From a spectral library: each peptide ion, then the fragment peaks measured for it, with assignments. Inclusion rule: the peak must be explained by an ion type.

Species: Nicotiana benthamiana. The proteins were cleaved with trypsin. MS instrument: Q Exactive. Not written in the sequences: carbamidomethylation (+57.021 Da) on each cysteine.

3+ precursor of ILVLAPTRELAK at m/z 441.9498
- MZ=129.102 y=17 ion=y1-H2O
- MZ=130.086 y=11 ion=y1-NH3
- MZ=147.113 y=18 ion=y1
- MZ=157.133 y=15 ion=int. LA-CO
- MZ=185.129 y=13 ion=int. LA
- MZ=185.165 y=56 ion=int. LV-CO
- MZ=199.180 y=100 ion=a2
- MZ=213.159 y=59 ion=int. LV
- MZ=218.150 y=8 ion=y2
- MZ=227.175 y=45 ion=b2
- MZ=284.197 y=6 ion=int. VLA
- MZ=326.244 y=8 ion=b3
- MZ=331.232 y=2 ion=y3
- MZ=399.234 y=3 ion=y7-NH3^2
- MZ=407.742 y=43 ion=y7^2
- MZ=499.802 y=27 ion=y9^2
- MZ=549.340 y=29 ion=y10^2
- MZ=605.881 y=11 ion=y11^2
- MZ=668.372 y=9 ion=int. PTRELA
- MZ=717.425 y=3 ion=y6
- MZ=796.465 y=2 ion=y7-H2O
- MZ=814.476 y=56 ion=y7
- MZ=885.515 y=36 ion=y8
- MZ=998.596 y=18 ion=y9
Confidence: 99%